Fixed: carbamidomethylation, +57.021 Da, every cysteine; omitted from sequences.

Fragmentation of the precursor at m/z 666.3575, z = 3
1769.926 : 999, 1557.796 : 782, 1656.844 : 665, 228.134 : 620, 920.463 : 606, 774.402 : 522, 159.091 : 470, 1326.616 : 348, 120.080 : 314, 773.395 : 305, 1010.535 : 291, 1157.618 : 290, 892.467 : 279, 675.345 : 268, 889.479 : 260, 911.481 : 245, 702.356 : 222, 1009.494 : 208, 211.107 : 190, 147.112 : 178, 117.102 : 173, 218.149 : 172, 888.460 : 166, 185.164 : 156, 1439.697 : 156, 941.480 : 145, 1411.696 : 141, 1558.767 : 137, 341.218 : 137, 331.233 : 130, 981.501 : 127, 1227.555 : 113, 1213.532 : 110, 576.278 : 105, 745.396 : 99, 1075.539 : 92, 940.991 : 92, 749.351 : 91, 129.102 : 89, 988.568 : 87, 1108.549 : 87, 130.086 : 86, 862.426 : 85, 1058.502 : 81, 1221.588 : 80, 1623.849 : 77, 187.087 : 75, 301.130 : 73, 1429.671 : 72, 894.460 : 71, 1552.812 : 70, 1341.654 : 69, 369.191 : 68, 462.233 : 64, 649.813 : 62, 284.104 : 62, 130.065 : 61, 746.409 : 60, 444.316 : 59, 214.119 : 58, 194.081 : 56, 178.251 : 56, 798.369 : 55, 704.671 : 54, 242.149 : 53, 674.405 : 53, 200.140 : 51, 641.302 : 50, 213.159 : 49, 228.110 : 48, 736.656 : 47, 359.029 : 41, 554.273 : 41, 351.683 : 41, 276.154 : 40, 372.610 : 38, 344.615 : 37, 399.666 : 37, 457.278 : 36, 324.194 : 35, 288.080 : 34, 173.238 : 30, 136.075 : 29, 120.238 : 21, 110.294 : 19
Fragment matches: 147.112 = y1 +K, 218.149 = y2 +A, 331.233 = y3 +L, 444.316 = y4 +I, 674.405 = y6 +TE, 988.568 = y9 +VTN, 1656.844 = y15, 1769.926 = y16 +L, 228.134 = b2 +VQ, 341.218 = b3 +L, 862.426 = b8, 1009.494 = b9 +F, 129.102 = y1-H2O, 130.086 = y1-NH3, 940.991 = y17-NH3^2, 211.107 = b2-NH3, 324.194 = b3-NH3, 200.140 = a2, 981.501 = a9, 462.233 = internal FVTN, 120.080 = immonium F
Peptide: VQLVGDDLFVTNTEILAK, carrying a sodium ion in place of a proton (+21.982 Da) at an undetermined site (confidence 90%)
Precursor neutral mass: 1996.051 Da

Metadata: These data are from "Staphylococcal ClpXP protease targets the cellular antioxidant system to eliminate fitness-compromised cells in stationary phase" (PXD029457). The sample analysed here came from Staphylococcus aureus. The peptides result from digestion with trypsin. These spectra were measured on Orbitrap Fusion Lumos.